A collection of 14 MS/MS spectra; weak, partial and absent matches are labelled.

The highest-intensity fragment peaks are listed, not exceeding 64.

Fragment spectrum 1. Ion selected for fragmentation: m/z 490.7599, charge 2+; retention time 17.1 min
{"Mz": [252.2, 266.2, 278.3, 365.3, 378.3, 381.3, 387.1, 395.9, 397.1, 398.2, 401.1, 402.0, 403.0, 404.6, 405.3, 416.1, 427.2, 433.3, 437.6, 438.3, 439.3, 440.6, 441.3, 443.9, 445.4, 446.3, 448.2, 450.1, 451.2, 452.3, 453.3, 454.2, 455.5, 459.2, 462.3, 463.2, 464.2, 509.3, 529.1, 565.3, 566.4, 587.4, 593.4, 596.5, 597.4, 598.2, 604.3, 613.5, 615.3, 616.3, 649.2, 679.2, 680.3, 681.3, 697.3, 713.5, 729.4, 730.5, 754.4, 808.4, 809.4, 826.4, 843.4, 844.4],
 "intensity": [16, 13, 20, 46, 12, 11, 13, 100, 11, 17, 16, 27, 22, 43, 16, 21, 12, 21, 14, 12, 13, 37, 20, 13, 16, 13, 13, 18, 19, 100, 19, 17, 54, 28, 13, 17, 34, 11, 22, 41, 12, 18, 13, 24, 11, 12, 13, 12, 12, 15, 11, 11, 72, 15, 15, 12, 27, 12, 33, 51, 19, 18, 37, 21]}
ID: TAQDLSSPR[Label:13C(6)]
Confidence in the match: 0.99
Modifications: a heavy SILAC label on R9; Error: +2.3 ppm; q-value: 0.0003; Species: Homo sapiens; Observed mass: 979.505 Da
Fragment assignments: 278.3 -> y2, 365.3 -> y3, 404.6 -> y7++, 416.1 -> b4, 452.3 -> y4, 453.3 -> y4 M+1, 529.1 -> b5, 565.3 -> y5, 566.4 -> y5 M+1, 598.2 -> b6-H2O, 616.3 -> b6, 680.3 -> y6, 681.3 -> y6 M+1, 808.4 -> y7, 809.4 -> y7 M+1

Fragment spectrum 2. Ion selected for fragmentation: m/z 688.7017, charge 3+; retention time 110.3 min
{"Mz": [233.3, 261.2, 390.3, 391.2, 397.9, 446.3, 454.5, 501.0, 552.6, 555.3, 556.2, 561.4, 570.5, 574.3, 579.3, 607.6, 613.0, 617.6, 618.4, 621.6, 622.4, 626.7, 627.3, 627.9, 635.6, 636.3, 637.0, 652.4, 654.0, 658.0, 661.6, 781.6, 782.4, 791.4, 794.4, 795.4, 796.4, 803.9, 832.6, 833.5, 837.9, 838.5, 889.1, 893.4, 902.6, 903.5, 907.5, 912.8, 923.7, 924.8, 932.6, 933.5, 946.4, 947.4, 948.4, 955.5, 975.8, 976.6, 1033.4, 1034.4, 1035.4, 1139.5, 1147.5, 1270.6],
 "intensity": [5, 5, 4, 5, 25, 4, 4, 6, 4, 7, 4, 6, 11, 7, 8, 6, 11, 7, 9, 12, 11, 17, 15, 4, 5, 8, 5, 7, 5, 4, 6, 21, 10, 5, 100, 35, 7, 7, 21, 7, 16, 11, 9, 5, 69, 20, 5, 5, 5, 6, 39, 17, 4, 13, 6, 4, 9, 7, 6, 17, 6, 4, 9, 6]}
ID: SLSLGGHVGFDSLPDQLVSK[Label:13C(6)15N(2)]
Confidence in the match: 0.90
Modifications: a heavy SILAC label on K20; Error: +2.6 ppm; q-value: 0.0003; Species: Homo sapiens; Observed mass: 2063.083 Da
Fragment assignments: 397.9 -> y7++, 570.5 -> b12-H2O++, 579.3 -> b12++, 622.4 -> y18+++, 626.7 -> b13-H2O++, 652.4 -> b7, 794.4 -> y7, 795.4 -> y7 M+1, 803.9 -> y15++, 832.6 -> y16++, 889.1 -> y17++, 907.5 -> y8, 932.6 -> y18++, 1139.5 -> b12-H2O, 1270.6 -> b13

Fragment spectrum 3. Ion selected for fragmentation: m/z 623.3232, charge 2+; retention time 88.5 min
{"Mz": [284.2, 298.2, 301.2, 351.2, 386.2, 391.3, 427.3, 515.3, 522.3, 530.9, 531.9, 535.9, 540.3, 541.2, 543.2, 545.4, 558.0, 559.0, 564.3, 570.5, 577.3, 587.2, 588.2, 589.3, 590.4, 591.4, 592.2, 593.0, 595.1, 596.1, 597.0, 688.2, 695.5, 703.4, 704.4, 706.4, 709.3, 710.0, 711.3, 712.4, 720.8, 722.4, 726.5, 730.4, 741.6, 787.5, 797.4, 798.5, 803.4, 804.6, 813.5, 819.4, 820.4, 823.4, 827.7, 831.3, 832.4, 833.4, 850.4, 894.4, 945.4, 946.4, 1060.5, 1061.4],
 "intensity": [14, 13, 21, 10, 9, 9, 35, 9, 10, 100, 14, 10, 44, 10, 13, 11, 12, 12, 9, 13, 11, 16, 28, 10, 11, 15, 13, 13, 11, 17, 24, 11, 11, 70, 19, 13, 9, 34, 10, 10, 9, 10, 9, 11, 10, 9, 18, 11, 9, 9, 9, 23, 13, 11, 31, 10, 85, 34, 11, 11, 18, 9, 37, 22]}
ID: GQDIEYIEIR[Label:13C(6)15N(4)]
Confidence in the match: 0.99
Modifications: a heavy SILAC label on R10; Error: +3.4 ppm; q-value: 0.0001; Species: Homo sapiens; Observed mass: 1244.632 Da
Fragment assignments: 284.2 -> b3-NH3, 298.2 -> y2, 301.2 -> b3, 386.2 -> a4, 427.3 -> y3, 530.9 -> y8++, 540.3 -> y4, 541.2 -> y4 M+1, 543.2 -> b5, 688.2 -> b6-H2O, 703.4 -> y5, 704.4 -> y5 M+1, 706.4 -> b6, 819.4 -> b7, 820.4 -> b7 M+1, 832.4 -> y6, 833.4 -> y6 M+1, 945.4 -> y7, 946.4 -> y7 M+1, 1060.5 -> y8

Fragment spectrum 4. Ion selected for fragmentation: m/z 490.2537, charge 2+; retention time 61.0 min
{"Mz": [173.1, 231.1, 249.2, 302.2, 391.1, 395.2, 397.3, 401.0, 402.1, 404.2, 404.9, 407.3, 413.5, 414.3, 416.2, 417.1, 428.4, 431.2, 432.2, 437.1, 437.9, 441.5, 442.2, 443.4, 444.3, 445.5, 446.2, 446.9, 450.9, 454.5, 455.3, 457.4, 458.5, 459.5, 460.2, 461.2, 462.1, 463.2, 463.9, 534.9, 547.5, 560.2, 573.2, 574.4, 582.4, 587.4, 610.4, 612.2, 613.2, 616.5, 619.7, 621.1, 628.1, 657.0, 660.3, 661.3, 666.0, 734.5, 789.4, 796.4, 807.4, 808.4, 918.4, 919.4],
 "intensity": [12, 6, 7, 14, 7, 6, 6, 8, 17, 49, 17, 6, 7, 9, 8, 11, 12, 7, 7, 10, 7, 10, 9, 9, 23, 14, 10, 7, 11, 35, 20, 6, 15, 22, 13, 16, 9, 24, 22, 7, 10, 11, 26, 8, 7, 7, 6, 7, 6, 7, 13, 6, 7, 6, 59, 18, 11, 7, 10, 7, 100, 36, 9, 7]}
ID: ATFSEFAAK[Label:13C(6)15N(2)]
Confidence in the match: 0.99
Modifications: a heavy SILAC label on K9; Error: +2.7 ppm; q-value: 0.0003; Species: Homo sapiens; Observed mass: 978.493 Da
Fragment assignments: 173.1 -> b2, 302.2 -> b3-H2O, 404.2 -> y7++, 444.3 -> y4, 454.5 -> y8++, 573.2 -> y5, 574.4 -> y5 M+1, 660.3 -> y6, 661.3 -> y6 M+1, 789.4 -> y7-H2O, 807.4 -> y7, 808.4 -> y7 M+1

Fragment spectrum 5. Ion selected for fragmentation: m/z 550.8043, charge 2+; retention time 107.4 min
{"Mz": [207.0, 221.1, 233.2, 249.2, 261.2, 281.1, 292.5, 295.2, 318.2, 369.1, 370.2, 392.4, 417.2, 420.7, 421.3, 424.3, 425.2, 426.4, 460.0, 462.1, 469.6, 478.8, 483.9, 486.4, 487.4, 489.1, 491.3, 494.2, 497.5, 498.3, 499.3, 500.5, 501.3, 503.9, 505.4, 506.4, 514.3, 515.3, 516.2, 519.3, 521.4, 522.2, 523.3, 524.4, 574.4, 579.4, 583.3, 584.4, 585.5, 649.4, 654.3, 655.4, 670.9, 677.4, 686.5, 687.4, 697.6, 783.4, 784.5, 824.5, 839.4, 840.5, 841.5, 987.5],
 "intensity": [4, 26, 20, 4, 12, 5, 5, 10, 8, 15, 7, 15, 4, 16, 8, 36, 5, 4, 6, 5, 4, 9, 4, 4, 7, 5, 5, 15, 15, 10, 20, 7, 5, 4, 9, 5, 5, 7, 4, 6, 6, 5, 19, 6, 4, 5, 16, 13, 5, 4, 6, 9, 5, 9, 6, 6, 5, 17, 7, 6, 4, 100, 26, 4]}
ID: LFGPYVWGR[Label:13C(6)]
Confidence in the match: 0.99
Modifications: a heavy SILAC label on R9; Error: +2.7 ppm; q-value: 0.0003; Species: Homo sapiens; Observed mass: 1099.594 Da
Fragment assignments: 221.1 -> y2-NH3, 233.2 -> a2, 261.2 -> b2, 318.2 -> b3, 392.4 -> y6++, 420.7 -> y7++, 424.3 -> y3, 425.2 -> y3 M+1, 494.2 -> y8++, 523.3 -> y4, 524.4 -> y4 M+1, 649.4 -> a6, 677.4 -> b6, 686.5 -> y5, 783.4 -> y6, 784.5 -> y6 M+1, 840.5 -> y7, 841.5 -> y7 M+1, 987.5 -> y8

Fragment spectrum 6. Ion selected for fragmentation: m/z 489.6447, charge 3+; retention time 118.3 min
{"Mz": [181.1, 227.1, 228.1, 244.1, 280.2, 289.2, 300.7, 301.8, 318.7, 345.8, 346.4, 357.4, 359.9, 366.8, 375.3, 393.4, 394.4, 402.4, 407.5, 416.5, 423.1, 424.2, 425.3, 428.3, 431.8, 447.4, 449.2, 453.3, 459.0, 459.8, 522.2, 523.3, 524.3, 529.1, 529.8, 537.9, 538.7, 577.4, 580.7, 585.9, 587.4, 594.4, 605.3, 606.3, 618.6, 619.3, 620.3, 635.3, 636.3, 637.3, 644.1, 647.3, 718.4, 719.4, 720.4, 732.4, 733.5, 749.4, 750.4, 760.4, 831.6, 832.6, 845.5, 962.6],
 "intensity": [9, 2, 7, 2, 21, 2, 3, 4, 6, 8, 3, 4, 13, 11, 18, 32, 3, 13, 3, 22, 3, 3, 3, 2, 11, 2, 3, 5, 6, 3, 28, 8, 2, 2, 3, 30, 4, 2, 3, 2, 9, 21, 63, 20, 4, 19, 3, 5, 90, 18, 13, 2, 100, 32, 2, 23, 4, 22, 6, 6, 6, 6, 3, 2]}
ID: IHGALLILNELVR[Label:13C(6)]
Confidence in the match: 0.99
Modifications: a heavy SILAC label on R13; Error: +3.2 ppm; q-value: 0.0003; Species: Homo sapiens; Observed mass: 1465.912 Da
Fragment assignments: 181.1 -> y1, 280.2 -> y2, 318.7 -> y5++, 359.9 -> b7++, 375.3 -> y6++, 393.4 -> y3, 394.4 -> y3 M+1, 416.5 -> b8++, 431.8 -> y7++, 522.2 -> y4, 523.3 -> y4 M+1, 537.9 -> b10++, 594.4 -> b11++, 605.3 -> b6, 606.3 -> b6 M+1, 619.3 -> y5-NH3, 620.3 -> y5-NH3 M+1, 636.3 -> y5, 637.3 -> y5 M+1, 644.1 -> b12++, 718.4 -> b7, 719.4 -> b7 M+1, 732.4 -> y6-NH3, 733.5 -> y6-NH3 M+1, 749.4 -> y6, 750.4 -> y6 M+1, 831.6 -> b8, 845.5 -> y7-NH3

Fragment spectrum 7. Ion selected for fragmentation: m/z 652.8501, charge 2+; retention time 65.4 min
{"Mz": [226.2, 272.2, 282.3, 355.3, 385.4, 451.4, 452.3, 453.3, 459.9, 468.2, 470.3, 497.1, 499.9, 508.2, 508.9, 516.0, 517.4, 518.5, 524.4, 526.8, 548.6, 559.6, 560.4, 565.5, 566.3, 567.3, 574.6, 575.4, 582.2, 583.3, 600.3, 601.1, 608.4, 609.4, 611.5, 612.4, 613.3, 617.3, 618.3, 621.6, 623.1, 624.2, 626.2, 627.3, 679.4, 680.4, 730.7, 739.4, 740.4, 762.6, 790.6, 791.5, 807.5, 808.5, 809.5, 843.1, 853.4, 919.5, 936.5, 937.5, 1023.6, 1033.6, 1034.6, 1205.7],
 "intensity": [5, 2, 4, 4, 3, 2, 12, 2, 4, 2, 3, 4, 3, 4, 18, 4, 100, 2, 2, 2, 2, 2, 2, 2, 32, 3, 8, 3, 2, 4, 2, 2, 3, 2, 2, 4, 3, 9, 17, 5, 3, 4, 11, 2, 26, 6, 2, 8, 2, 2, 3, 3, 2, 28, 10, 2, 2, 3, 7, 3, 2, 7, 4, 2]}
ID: VGDPQELNGITR[Label:13C(6)]
Confidence in the match: 0.99
Modifications: a heavy SILAC label on R12; Error: +2.2 ppm; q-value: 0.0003; Species: Homo sapiens; Observed mass: 1303.686 Da
Fragment assignments: 272.2 -> b3, 282.3 -> y2, 452.3 -> y4, 453.3 -> y4 M+1, 497.1 -> b5, 517.4 -> y9++, 566.3 -> y5, 567.3 -> y5 M+1, 574.6 -> y10++, 608.4 -> b6-H2O, 626.2 -> b6, 627.3 -> b6 M+1, 679.4 -> y6, 680.4 -> y6 M+1, 739.4 -> b7, 740.4 -> b7 M+1, 808.5 -> y7, 809.5 -> y7 M+1, 853.4 -> b8, 919.5 -> y8-NH3, 936.5 -> y8, 937.5 -> y8 M+1, 1023.6 -> b10, 1033.6 -> y9, 1034.6 -> y9 M+1, 1205.7 -> y11

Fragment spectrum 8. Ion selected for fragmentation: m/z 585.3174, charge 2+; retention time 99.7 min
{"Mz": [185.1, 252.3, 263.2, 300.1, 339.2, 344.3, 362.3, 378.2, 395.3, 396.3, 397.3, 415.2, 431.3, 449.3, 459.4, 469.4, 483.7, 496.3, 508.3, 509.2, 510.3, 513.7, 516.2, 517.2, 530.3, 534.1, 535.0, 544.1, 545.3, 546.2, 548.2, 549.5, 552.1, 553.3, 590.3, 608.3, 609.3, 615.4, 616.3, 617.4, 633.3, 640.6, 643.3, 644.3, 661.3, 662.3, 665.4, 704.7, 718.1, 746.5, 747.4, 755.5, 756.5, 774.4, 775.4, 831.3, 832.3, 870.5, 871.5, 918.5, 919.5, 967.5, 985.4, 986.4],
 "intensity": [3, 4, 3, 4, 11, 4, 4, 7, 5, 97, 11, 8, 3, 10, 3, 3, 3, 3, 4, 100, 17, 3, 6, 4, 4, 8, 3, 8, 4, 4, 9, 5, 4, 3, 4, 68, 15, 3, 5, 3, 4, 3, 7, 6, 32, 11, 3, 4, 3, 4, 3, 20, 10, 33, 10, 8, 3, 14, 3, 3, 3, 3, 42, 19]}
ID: ALDDFVLGSAR[Label:13C(6)]
Confidence in the match: 0.99
Modifications: a heavy SILAC label on R11; Error: +1.6 ppm; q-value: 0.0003; Species: Homo sapiens; Observed mass: 1168.620 Da
Fragment assignments: 185.1 -> b2, 252.3 -> y2, 300.1 -> b3, 339.2 -> y3, 396.3 -> y4, 415.2 -> b4, 509.2 -> y5, 510.3 -> y5 M+1, 544.1 -> b5-H2O, 545.3 -> b5-H2O M+1, 590.3 -> y6-H2O, 608.3 -> y6, 609.3 -> y6 M+1, 643.3 -> b6-H2O, 661.3 -> b6, 662.3 -> b6 M+1, 755.5 -> y7, 756.5 -> y7 M+1, 774.4 -> b7, 775.4 -> b7 M+1, 831.3 -> b8, 832.3 -> b8 M+1, 870.5 -> y8, 871.5 -> y8 M+1, 918.5 -> b9, 967.5 -> y9-H2O, 985.4 -> y9, 986.4 -> y9 M+1

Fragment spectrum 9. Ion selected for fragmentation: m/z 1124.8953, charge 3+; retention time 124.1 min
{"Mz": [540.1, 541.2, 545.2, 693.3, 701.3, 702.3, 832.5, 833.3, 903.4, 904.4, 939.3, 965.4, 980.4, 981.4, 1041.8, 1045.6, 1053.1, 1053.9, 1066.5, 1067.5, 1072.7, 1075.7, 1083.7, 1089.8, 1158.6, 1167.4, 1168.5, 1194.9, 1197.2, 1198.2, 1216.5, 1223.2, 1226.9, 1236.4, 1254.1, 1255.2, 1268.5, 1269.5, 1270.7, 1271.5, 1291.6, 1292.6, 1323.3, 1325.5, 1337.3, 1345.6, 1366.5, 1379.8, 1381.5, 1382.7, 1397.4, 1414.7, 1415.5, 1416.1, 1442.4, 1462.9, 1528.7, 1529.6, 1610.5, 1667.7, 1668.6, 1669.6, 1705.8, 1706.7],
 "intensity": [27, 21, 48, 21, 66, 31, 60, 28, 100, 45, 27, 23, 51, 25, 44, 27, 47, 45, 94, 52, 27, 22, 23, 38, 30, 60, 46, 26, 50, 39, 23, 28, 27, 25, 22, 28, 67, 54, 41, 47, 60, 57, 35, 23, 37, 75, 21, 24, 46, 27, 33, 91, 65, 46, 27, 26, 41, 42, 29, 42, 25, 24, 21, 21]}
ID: GAVTSEALK[Label:13C(6)15N(2)]DPDVC[Carbamidomethyl]TDPVQLTTYAMGVNIYK[Label:13C(6)15N(2)]
Confidence in the match: 0.90
Modifications: a heavy SILAC label on K9, carbamidomethylation on C14 and a heavy SILAC label on K31; Error: +1.2 ppm; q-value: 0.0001; Species: Homo sapiens; Observed mass: 3371.664 Da
Fragment assignments: 545.2 -> y4 or b6, 701.3 -> y6, 702.3 -> y6 M+1, 832.5 -> y7, 833.3 -> y7 M+1, 903.4 -> y8, 904.4 -> y8 M+1, 980.4 -> b10, 981.4 -> b10 M+1, 1041.8 -> y18++, 1053.1 -> b20++, 1066.5 -> y9, 1067.5 -> y9 M+1, 1167.4 -> y10, 1168.5 -> y10 M+1, 1197.2 -> y21++, 1268.5 -> y11, 1269.5 -> y11 M+1, 1271.5 -> b24++, 1291.6 -> b13, 1292.6 -> b13 M+1, 1381.5 -> y12, 1414.7 -> y25++ or b27++, 1462.9 -> b28-H2O++, 1528.7 -> b29++, 1667.7 -> b16, 1668.6 -> b16 M+1, 1705.8 -> y15, 1706.7 -> y15 M+1

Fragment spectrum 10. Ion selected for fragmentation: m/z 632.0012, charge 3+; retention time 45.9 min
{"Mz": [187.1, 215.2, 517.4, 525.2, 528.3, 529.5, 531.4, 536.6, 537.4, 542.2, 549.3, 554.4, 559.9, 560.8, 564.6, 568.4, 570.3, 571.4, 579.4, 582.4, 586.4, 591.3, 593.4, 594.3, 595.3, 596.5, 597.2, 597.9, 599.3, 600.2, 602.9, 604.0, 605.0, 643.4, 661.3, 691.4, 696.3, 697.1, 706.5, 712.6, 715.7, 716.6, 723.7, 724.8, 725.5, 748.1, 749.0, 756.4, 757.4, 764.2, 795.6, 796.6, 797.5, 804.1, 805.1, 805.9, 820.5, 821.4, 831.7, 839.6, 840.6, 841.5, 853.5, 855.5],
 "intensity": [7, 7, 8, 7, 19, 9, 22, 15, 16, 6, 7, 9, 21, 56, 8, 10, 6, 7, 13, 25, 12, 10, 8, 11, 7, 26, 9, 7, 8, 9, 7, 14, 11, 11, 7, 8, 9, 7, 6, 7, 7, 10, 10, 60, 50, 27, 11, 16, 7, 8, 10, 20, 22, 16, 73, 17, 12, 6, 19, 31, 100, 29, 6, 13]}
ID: DVAC[Carbamidomethyl]GANHTLVLDSQK[Label:2H(4)]R[Label:13C(6)]
Confidence in the match: 0.99
Modifications: carbamidomethylation on C4, a SILAC label on K16 and a heavy SILAC label on R17; Error: +2.4 ppm; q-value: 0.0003; Species: Homo sapiens; Observed mass: 1892.982 Da
Fragment assignments: 187.1 -> a2, 215.2 -> b2, 528.3 -> y4, 529.5 -> y4 M+1, 560.8 -> y15+++ or b11-H2O++, 604.0 -> y10++, 643.4 -> y5, 696.3 -> y12++, 724.8 -> y13++, 756.4 -> y6, 757.4 -> y6 M+1, 805.1 -> y14++, 840.6 -> y15++, 855.5 -> y7

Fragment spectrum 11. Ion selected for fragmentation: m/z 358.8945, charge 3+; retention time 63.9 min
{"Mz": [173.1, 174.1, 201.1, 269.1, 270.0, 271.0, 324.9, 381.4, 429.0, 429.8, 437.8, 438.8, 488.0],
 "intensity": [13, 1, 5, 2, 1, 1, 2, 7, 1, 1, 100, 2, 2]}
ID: SIILNHVIR[Label:13C(6)15N(4)]
Confidence in the match: 0.75
Observed mass: 1073.662 Da
Fragment assignments: 173.1 -> a2, 201.1 -> b2, 381.4 -> y6++, 437.8 -> y7++

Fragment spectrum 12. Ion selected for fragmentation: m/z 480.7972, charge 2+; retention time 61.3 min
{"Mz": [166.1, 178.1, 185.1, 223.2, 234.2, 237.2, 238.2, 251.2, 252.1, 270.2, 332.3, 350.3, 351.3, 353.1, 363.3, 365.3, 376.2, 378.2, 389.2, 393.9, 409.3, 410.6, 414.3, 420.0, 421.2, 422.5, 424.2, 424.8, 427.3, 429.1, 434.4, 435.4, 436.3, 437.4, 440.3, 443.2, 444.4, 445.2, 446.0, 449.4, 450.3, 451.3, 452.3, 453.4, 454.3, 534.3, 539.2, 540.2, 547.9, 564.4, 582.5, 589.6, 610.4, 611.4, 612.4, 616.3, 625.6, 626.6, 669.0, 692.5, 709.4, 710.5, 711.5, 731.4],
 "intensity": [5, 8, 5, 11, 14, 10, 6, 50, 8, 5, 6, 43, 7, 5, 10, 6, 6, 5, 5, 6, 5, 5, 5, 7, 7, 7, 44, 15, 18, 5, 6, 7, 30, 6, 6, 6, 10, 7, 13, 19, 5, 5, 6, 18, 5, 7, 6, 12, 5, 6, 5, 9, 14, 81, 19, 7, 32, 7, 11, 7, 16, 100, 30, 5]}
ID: LHVAILER[Label:13C(6)15N(4)]
Confidence in the match: 0.99
Modifications: a heavy SILAC label on R8; Error: +0.7 ppm; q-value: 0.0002; Species: Homo sapiens; Observed mass: 959.580 Da
Fragment assignments: 185.1 -> y1, 223.2 -> a2, 234.2 -> b2-NH3, 251.2 -> b2, 332.3 -> b3-H2O, 350.3 -> b3, 351.3 -> b3 M+1, 409.3 -> y3-H2O, 421.2 -> b4, 424.2 -> y7++, 427.3 -> y3, 534.3 -> b5, 540.2 -> y4, 611.4 -> y5, 612.4 -> y5 M+1, 692.5 -> y6-H2O, 710.5 -> y6, 711.5 -> y6 M+1

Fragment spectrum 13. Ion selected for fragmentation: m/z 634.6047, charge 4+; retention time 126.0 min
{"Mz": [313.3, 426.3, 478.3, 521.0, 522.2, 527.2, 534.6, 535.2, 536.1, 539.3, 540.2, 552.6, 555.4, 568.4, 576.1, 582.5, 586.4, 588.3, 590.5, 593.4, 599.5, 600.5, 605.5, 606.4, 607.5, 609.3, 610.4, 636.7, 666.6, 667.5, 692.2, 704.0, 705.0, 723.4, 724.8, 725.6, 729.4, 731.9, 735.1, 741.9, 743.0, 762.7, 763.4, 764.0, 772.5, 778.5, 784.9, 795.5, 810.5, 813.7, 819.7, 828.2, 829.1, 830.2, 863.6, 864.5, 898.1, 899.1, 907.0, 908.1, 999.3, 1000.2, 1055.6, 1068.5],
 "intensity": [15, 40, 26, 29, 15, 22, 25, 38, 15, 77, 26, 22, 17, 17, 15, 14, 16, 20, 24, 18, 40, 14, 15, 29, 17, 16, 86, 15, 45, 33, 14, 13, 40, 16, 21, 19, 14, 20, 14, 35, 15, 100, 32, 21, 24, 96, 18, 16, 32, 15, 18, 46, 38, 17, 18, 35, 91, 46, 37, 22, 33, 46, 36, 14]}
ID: IGLIHGHQVIPWGDMASLALLQR[Label:13C(6)15N(4)]
Confidence in the match: 0.99
Modifications: a heavy SILAC label on R23; Error: +3.1 ppm; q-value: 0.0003; Species: Homo sapiens; Observed mass: 2534.390 Da
Fragment assignments: 313.3 -> y2, 426.3 -> y3, 478.3 -> b9++, 539.3 -> y4, 540.2 -> y4 M+1, 552.6 -> b15+++, 610.4 -> y5, 666.6 -> b19+++, 705.0 -> b13++, 723.4 -> y6, 741.9 -> b21+++, 762.7 -> b14++, 810.5 -> y7, 828.2 -> b15++, 863.6 -> b16++ or y8-H2O, 907.0 -> b17++, 999.3 -> b19++, 1055.6 -> b20++, 1068.5 -> b10

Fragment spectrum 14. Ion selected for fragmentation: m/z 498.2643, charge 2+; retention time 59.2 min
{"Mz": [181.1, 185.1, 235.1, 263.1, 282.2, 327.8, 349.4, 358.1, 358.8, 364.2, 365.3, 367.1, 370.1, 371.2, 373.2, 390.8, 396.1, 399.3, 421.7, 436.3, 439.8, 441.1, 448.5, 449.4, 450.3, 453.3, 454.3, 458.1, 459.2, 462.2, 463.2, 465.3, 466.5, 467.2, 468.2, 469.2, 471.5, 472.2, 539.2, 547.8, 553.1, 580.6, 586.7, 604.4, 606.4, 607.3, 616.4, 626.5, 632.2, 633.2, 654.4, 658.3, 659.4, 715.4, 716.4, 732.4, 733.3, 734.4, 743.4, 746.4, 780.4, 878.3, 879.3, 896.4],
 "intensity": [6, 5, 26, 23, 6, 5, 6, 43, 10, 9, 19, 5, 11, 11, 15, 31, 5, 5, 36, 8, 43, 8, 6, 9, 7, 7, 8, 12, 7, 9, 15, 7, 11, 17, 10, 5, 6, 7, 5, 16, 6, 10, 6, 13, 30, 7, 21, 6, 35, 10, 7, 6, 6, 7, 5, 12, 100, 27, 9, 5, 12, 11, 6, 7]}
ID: VYTFNSVR[Label:13C(6)15N(4)]
Confidence in the match: 0.99
Modifications: a heavy SILAC label on R8; Error: +2.9 ppm; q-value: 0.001; Observed mass: 994.514 Da
Fragment assignments: 185.1 -> y1, 235.1 -> a2, 263.1 -> b2, 364.2 -> b3, 371.2 -> y3, 439.8 -> y7-H2O++, 467.2 -> y4-H2O, 632.2 -> y5, 633.2 -> y5 M+1, 715.4 -> y6-H2O, 733.3 -> y6, 734.4 -> y6 M+1, 878.3 -> y7-H2O, 896.4 -> y7

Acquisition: The analysed material came from Homo sapiens. Experimental condition: strain: RPE-1; material: cell lysate; extract: GFP nanotrap immunoprecipitation; silac channels: GFP (light), GFP-SNX3 (medium), GFP-SNX12 (heavy). Proteolysis was carried out with trypsin. How were the spectra acquired? On LTQ Orbitrap Velos, using CID. Expect fragment mass errors of up to 0.5 m/z.